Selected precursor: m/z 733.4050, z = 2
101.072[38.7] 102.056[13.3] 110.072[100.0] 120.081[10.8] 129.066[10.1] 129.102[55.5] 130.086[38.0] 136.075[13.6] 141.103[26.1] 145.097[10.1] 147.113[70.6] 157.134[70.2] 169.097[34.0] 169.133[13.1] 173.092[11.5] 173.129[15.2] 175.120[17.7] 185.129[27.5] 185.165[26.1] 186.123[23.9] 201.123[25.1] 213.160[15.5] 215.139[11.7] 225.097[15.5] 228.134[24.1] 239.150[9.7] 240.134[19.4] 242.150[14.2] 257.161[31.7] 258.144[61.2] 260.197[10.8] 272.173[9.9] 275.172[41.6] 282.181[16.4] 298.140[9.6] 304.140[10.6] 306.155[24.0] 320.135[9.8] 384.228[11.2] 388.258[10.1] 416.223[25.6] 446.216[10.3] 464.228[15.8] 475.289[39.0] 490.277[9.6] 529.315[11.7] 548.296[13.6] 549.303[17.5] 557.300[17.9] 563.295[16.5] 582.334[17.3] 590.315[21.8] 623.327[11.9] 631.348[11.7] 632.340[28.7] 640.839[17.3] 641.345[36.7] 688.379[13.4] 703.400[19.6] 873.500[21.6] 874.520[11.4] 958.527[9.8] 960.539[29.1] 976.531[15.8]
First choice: ALPAH(+15.99)SAVLDSLQK
Confidence: very low, 20%
Could also be: ALP(+15.99)AHSAVLDSLQK (very low, 10%)
Observed mass: 1464.795 Da
Peak identities (top candidate):
| m/z | ion |
|---|---|
| 101.072 | immonium Q |
| 110.072 | immonium H |
| 129.102 | y1-H2O |
| 130.086 | y1-NH3 |
| 141.103 | int PA-CO |
| 147.113 | y1 |
| 157.134 | a2 |
| 169.097 | int PA |
| 173.129 | int SL-CO |
| 185.129 | b2 |
| 185.165 | int VL-CO |
| 201.123 | int SL |
| 213.160 | int VL |
| 225.097 | int AH(+15.99) |
| 242.150 | int LQ |
| 257.161 | y2-H2O |
| 258.144 | y2-NH3 |
| 275.172 | y2 |
| 282.181 | b3 |
| 388.258 | y3 |
| 475.289 | y4 |
| 548.296 | y10-H2O 2+ |
| 557.300 | y10 2+ |
| 590.315 | y5 |
| 632.340 | y12-H2O 2+ |
| 641.345 | y12 2+ |
| 703.400 | y6 |
| 873.500 | y8 |
| 960.539 | y9 |

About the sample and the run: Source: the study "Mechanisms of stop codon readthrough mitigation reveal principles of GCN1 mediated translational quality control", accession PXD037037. The study's record names Caenorhabditis elegans and Homo sapiens. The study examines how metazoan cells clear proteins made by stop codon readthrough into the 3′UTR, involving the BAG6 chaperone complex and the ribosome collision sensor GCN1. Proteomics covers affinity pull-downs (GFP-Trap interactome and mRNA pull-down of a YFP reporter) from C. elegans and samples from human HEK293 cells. Digestion enzyme: trypsin. The instrument was Q Exactive HF, and the fragmentation method was HCD.